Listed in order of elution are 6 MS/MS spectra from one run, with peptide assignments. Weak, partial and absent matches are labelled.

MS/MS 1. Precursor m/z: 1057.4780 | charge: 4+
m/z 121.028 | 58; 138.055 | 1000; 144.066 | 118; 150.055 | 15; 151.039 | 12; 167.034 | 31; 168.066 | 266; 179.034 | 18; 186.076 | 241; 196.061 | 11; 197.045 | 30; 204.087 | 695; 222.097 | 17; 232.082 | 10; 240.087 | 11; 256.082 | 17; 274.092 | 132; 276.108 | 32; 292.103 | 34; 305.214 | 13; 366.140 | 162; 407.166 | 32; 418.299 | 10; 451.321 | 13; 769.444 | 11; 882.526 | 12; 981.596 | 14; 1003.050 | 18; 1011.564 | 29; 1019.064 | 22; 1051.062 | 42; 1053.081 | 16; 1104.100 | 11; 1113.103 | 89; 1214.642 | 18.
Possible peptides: {"[+304.2071]-ITYSIVQTN[+2204.7724]C[+57.0215]SK[+304.2071]": "very likely"}
Ions assigned:
m/z 121.028 | 58 [n/a]; 138.055 | 1000 [HexNAc fragment oxonium]; 144.066 | 118 [HexNAc fragment oxonium]; 150.055 | 15 [n/a]; 151.039 | 12 [n/a]; 167.034 | 31 [n/a]; 168.066 | 266 [HexNAc-2H2O oxonium]; 179.034 | 18 [n/a]; 186.076 | 241 [HexNAc-H2O oxonium]; 196.061 | 11 [n/a]; 197.045 | 30 [n/a]; 204.087 | 695 [HexNAc oxonium]; 222.097 | 17 [n/a]; 232.082 | 10 [n/a]; 240.087 | 11 [n/a]; 256.082 | 17 [n/a]; 274.092 | 132 [NeuAc-H2O oxonium]; 276.108 | 32 [n/a]; 292.103 | 34 [NeuAc oxonium]; 305.214 | 13 [cleaved tag]; 366.140 | 162 [HexHexNAc oxonium]; 407.166 | 32 [n/a]; 418.299 | 10 [b1]; 451.321 | 13 [y1]; 769.444 | 11 [b4]; 882.526 | 12 [b5]; 981.596 | 14 [b6]; 1003.050 | 18 [n/a]; 1011.564 | 29 [Y0^2]; 1019.064 | 22 [n/a]; 1051.062 | 42 [n/a]; 1053.081 | 16 [n/a]; 1104.100 | 11 [n/a]; 1113.103 | 89 [Y1^2]; 1214.642 | 18 [Y2^2].

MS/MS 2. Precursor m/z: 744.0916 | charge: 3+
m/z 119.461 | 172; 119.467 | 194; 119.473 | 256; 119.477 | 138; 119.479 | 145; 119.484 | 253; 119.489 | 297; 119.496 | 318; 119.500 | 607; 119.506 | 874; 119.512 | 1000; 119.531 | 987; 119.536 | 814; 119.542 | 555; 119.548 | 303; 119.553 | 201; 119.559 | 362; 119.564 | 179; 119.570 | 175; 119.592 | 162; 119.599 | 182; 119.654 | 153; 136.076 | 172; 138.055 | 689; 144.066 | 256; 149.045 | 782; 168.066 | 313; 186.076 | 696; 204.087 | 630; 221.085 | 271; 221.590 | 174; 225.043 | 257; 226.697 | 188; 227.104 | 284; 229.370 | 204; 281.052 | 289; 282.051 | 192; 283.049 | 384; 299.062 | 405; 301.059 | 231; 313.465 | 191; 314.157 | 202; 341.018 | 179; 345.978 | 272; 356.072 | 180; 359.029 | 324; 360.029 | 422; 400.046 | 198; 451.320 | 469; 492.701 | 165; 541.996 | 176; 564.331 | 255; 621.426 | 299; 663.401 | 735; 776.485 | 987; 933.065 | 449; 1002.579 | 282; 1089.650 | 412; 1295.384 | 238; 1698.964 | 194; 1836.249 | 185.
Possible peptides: {"[+304.2071]-SATVIPEIEGIK[+304.2071], carrying O-linked sugar of composition HexNAc1Hex1 (+365.132 Da) at an undetermined site": "very likely"}
Ions assigned:
m/z 119.461 | 172 [n/a]; 119.467 | 194 [n/a]; 119.473 | 256 [n/a]; 119.477 | 138 [n/a]; 119.479 | 145 [n/a]; 119.484 | 253 [n/a]; 119.489 | 297 [n/a]; 119.496 | 318 [n/a]; 119.500 | 607 [n/a]; 119.506 | 874 [n/a]; 119.512 | 1000 [n/a]; 119.531 | 987 [n/a]; 119.536 | 814 [n/a]; 119.542 | 555 [n/a]; 119.548 | 303 [n/a]; 119.553 | 201 [n/a]; 119.559 | 362 [n/a]; 119.564 | 179 [n/a]; 119.570 | 175 [n/a]; 119.592 | 162 [n/a]; 119.599 | 182 [n/a]; 119.654 | 153 [n/a]; 136.076 | 172 [n/a]; 138.055 | 689 [HexNAc fragment oxonium]; 144.066 | 256 [HexNAc fragment oxonium]; 149.045 | 782 [n/a]; 168.066 | 313 [HexNAc-2H2O oxonium]; 186.076 | 696 [HexNAc-H2O oxonium]; 204.087 | 630 [HexNAc oxonium]; 221.085 | 271 [n/a]; 221.590 | 174 [n/a]; 225.043 | 257 [n/a]; 226.697 | 188 [n/a]; 227.104 | 284 [n/a]; 229.370 | 204 [n/a]; 281.052 | 289 [n/a]; 282.051 | 192 [n/a]; 283.049 | 384 [n/a]; 299.062 | 405 [n/a]; 301.059 | 231 [n/a]; 313.465 | 191 [n/a]; 314.157 | 202 [n/a]; 341.018 | 179 [n/a]; 345.978 | 272 [n/a]; 356.072 | 180 [n/a]; 359.029 | 324 [n/a]; 360.029 | 422 [n/a]; 400.046 | 198 [n/a]; 451.320 | 469 [y1]; 492.701 | 165 [n/a]; 541.996 | 176 [n/a]; 564.331 | 255 [b3]; 621.426 | 299 [y3]; 663.401 | 735 [b4]; 776.485 | 987 [b5]; 933.065 | 449 [Y0^2]; 1002.579 | 282 [b7]; 1089.650 | 412 [y7]; 1295.384 | 238 [n/a]; 1698.964 | 194 [n/a]; 1836.249 | 185 [n/a].

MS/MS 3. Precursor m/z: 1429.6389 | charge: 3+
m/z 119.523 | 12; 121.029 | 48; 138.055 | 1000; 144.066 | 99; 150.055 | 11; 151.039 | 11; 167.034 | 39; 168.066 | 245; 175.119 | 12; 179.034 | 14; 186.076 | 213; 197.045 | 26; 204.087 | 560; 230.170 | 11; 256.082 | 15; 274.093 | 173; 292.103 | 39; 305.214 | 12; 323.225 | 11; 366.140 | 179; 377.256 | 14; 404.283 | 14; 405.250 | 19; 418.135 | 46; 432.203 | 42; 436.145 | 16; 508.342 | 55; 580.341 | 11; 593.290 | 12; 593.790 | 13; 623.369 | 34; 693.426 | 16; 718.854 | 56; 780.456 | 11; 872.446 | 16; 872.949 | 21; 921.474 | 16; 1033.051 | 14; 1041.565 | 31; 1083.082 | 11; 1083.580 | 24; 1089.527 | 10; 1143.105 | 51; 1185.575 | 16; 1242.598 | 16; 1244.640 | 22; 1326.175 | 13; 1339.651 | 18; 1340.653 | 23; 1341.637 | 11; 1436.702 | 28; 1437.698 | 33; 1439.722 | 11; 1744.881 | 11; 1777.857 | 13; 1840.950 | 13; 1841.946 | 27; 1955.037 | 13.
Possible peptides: {"[+304.2071]-GAFISN[+2204.7724]FSMTVDGK[+304.2071]": "very likely"}
Ions assigned:
m/z 119.523 | 12 [n/a]; 121.029 | 48 [n/a]; 138.055 | 1000 [HexNAc fragment oxonium]; 144.066 | 99 [HexNAc fragment oxonium]; 150.055 | 11 [n/a]; 151.039 | 11 [n/a]; 167.034 | 39 [n/a]; 168.066 | 245 [HexNAc-2H2O oxonium]; 175.119 | 12 [n/a]; 179.034 | 14 [n/a]; 186.076 | 213 [HexNAc-H2O oxonium]; 197.045 | 26 [n/a]; 204.087 | 560 [HexNAc oxonium]; 230.170 | 11 [n/a]; 256.082 | 15 [n/a]; 274.093 | 173 [NeuAc-H2O oxonium]; 292.103 | 39 [NeuAc oxonium]; 305.214 | 12 [cleaved tag]; 323.225 | 11 [n/a]; 366.140 | 179 [HexHexNAc oxonium]; 377.256 | 14 [n/a]; 404.283 | 14 [n/a]; 405.250 | 19 [n/a]; 418.135 | 46 [n/a]; 432.203 | 42 [n/a]; 436.145 | 16 [n/a]; 508.342 | 55 [y2]; 580.341 | 11 [b3]; 593.290 | 12 [n/a]; 593.790 | 13 [n/a]; 623.369 | 34 [y3]; 693.426 | 16 [b4]; 718.854 | 56 [n/a]; 780.456 | 11 [b5]; 872.446 | 16 [n/a]; 872.949 | 21 [n/a]; 921.474 | 16 [n/a]; 1033.051 | 14 [n/a]; 1041.565 | 31 [b7]; 1083.082 | 11 [n/a]; 1083.580 | 24 [n/a]; 1089.527 | 10 [n/a]; 1143.105 | 51 [Y1^2]; 1185.575 | 16 [n/a]; 1242.598 | 16 [n/a]; 1244.640 | 22 [Y2^2]; 1326.175 | 13 [n/a]; 1339.651 | 18 [n/a]; 1340.653 | 23 [n/a]; 1341.637 | 11 [n/a]; 1436.702 | 28 [n/a]; 1437.698 | 33 [n/a]; 1439.722 | 11 [n/a]; 1744.881 | 11 [n/a]; 1777.857 | 13 [n/a]; 1840.950 | 13 [n/a]; 1841.946 | 27 [n/a]; 1955.037 | 13 [n/a].

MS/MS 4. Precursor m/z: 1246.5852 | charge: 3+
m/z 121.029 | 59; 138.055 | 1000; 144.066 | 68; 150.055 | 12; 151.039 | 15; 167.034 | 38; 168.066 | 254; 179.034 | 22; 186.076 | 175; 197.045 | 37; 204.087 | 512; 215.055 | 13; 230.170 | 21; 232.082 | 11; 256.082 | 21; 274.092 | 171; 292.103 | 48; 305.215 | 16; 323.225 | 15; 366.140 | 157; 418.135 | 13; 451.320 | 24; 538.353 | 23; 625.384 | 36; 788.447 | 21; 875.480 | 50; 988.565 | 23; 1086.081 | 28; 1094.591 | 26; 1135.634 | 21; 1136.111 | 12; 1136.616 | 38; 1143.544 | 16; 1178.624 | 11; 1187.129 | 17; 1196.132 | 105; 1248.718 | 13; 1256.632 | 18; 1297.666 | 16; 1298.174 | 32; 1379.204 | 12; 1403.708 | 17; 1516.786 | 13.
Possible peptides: {"[+304.2071]-N[+1548.5448]ETYQLFLSYSSK[+304.2071] isolated at M+1": "very likely"}
Ions assigned:
m/z 121.029 | 59 [n/a]; 138.055 | 1000 [HexNAc fragment oxonium]; 144.066 | 68 [HexNAc fragment oxonium]; 150.055 | 12 [n/a]; 151.039 | 15 [n/a]; 167.034 | 38 [n/a]; 168.066 | 254 [HexNAc-2H2O oxonium]; 179.034 | 22 [n/a]; 186.076 | 175 [HexNAc-H2O oxonium]; 197.045 | 37 [n/a]; 204.087 | 512 [HexNAc oxonium]; 215.055 | 13 [n/a]; 230.170 | 21 [n/a]; 232.082 | 11 [n/a]; 256.082 | 21 [n/a]; 274.092 | 171 [NeuAc-H2O oxonium]; 292.103 | 48 [NeuAc oxonium]; 305.215 | 16 [cleaved tag]; 323.225 | 15 [n/a]; 366.140 | 157 [HexHexNAc oxonium]; 418.135 | 13 [n/a]; 451.320 | 24 [y1]; 538.353 | 23 [y2]; 625.384 | 36 [y3]; 788.447 | 21 [y4]; 875.480 | 50 [y5]; 988.565 | 23 [y6]; 1086.081 | 28 [n/a]; 1094.591 | 26 [Y0^2]; 1135.634 | 21 [y7]; 1136.111 | 12 [n/a]; 1136.616 | 38 [n/a]; 1143.544 | 16 [n/a]; 1178.624 | 11 [n/a]; 1187.129 | 17 [n/a]; 1196.132 | 105 [Y1^2]; 1248.718 | 13 [y8]; 1256.632 | 18 [n/a]; 1297.666 | 16 [Y2^2]; 1298.174 | 32 [Y2^2 13C]; 1379.204 | 12 [n/a]; 1403.708 | 17 [n/a]; 1516.786 | 13 [n/a].

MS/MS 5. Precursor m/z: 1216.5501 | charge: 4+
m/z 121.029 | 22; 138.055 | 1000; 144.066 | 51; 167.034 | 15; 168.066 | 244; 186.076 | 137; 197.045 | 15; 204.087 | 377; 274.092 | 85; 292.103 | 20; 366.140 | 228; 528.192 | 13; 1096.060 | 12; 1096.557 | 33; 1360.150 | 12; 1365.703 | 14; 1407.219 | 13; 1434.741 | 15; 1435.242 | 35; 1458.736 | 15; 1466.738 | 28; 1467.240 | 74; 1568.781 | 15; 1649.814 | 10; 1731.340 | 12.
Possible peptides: none found

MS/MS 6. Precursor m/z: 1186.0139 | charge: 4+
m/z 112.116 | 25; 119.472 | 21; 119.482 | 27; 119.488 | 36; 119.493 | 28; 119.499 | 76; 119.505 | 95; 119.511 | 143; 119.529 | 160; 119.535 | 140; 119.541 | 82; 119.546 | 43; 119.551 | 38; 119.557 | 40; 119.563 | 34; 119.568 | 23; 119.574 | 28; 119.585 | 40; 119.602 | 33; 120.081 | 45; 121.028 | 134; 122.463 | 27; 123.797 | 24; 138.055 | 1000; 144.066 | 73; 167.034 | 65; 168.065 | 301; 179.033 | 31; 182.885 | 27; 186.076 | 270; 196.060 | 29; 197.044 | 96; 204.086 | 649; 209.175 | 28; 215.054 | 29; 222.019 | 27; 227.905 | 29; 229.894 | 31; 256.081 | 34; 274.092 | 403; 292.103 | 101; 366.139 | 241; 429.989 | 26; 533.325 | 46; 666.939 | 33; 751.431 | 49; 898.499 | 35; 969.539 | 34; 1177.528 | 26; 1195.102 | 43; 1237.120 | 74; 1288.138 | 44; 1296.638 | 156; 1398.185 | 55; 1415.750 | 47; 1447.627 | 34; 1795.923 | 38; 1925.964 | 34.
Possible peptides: {"[+304.2071]-LDAFFALEGFPTEPNSSSR plus an N-glycan near 2352 Da; its composition is open": "very likely"}
Ions assigned:
m/z 112.116 | 25 [n/a]; 119.472 | 21 [n/a]; 119.482 | 27 [n/a]; 119.488 | 36 [n/a]; 119.493 | 28 [n/a]; 119.499 | 76 [n/a]; 119.505 | 95 [n/a]; 119.511 | 143 [n/a]; 119.529 | 160 [n/a]; 119.535 | 140 [n/a]; 119.541 | 82 [n/a]; 119.546 | 43 [n/a]; 119.551 | 38 [n/a]; 119.557 | 40 [n/a]; 119.563 | 34 [n/a]; 119.568 | 23 [n/a]; 119.574 | 28 [n/a]; 119.585 | 40 [n/a]; 119.602 | 33 [n/a]; 120.081 | 45 [F immonium]; 121.028 | 134 [n/a]; 122.463 | 27 [n/a]; 123.797 | 24 [n/a]; 138.055 | 1000 [HexNAc fragment oxonium]; 144.066 | 73 [HexNAc fragment oxonium]; 167.034 | 65 [n/a]; 168.065 | 301 [HexNAc-2H2O oxonium]; 179.033 | 31 [n/a]; 182.885 | 27 [n/a]; 186.076 | 270 [HexNAc-H2O oxonium]; 196.060 | 29 [n/a]; 197.044 | 96 [n/a]; 204.086 | 649 [HexNAc oxonium]; 209.175 | 28 [n/a]; 215.054 | 29 [n/a]; 222.019 | 27 [n/a]; 227.905 | 29 [n/a]; 229.894 | 31 [n/a]; 256.081 | 34 [n/a]; 274.092 | 403 [NeuAc-H2O oxonium]; 292.103 | 101 [NeuAc oxonium]; 366.139 | 241 [HexHexNAc oxonium]; 429.989 | 26 [n/a]; 533.325 | 46 [b2]; 666.939 | 33 [n/a]; 751.431 | 49 [b4]; 898.499 | 35 [b5]; 969.539 | 34 [b6]; 1177.528 | 26 [n/a]; 1195.102 | 43 [Y0^2]; 1237.120 | 74 [n/a]; 1288.138 | 44 [n/a]; 1296.638 | 156 [Y1^2]; 1398.185 | 55 [Y2^2]; 1415.750 | 47 [b10]; 1447.627 | 34 [n/a]; 1795.923 | 38 [n/a]; 1925.964 | 34 [n/a].

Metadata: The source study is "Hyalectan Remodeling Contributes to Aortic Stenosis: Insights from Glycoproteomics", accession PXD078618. Taxonomy: Homo sapiens. Glycoproteomic profiling of human aortic valve leaflets to study extracellular matrix and proteoglycan (hyalectan) remodeling in calcific aortic valve disease. Control valves from transplant donors were compared with noncalcified and calcified regions of diseased valves, multiplexed by TMTpro labelling with a pooled reference channel. Sample conditions: material: aortic valve leaflet; extract: guanidine HCl extract, glycopeptide enriched (HILIC-Z); multiplexed groups: control valve, noncalcified and calcified regions of diseased valve, pooled reference. enzyme=trypsin. Instrument used: Orbitrap Ascend. Fragmentation used: HCD.